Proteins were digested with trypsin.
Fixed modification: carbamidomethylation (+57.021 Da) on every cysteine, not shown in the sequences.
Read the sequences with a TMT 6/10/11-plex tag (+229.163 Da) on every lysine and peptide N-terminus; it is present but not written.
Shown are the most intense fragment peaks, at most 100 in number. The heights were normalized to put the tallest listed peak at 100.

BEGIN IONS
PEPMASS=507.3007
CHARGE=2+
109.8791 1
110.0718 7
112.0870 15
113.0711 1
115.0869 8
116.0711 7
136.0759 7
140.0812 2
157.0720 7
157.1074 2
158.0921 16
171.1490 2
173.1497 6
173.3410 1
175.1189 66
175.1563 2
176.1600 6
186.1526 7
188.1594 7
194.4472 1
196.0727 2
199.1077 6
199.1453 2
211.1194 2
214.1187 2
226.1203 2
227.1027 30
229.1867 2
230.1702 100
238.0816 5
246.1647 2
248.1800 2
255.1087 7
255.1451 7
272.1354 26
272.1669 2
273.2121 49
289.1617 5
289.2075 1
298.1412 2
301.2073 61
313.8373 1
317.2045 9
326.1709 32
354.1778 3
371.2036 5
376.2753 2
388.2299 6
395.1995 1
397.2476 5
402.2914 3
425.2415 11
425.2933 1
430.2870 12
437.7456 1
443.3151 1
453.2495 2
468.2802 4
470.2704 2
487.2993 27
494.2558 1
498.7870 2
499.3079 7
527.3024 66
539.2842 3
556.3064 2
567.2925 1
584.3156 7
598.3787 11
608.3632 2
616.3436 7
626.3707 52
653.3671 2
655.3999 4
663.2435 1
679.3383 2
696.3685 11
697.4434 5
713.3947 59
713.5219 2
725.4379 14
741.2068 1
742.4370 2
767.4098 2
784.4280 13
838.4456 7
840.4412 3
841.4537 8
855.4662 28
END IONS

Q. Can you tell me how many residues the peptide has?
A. Its length is 7 residues.

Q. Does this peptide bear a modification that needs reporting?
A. No reportable modification.

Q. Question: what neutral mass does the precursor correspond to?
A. 1012.587 Da = 2 × (m/z − 1.00728).

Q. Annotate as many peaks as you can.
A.
112.0870	immonium R-17
157.1074	y1-18
158.0921	y1-17
171.1490	internal VV-28
175.1189	y1
199.1077	internal PE-28
199.1453	internal VV
214.1187	internal VN
227.1027	internal PE
230.1702	tag ion
272.1354	y2-17
273.2121	a1
289.1617	y2
301.2073	b1
326.1709	internal PEV
371.2036	y3-17
388.2299	y3
425.2415	internal PEVV
470.2704	y4-17
487.2993	y4
498.7870	precursor-17^2+
499.3079	a3
527.3024	b3
539.2842	internal PEVVN
598.3787	a4
608.3632	b4-18
616.3436	y5
626.3707	b4
696.3685	y6-17
697.4434	a5
713.3947	y6
725.4379	b5

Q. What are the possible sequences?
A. APEVVNR
Match probability: 99%
Other contenders: none close

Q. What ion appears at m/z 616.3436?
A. m/z 616.3436 = y5; the last 5 residues (EVVNR), charge 1+.

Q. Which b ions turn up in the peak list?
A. b1, b3, b4 and b5.

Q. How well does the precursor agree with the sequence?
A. Calculated m/z: 507.3007; error: 0.0 ppm.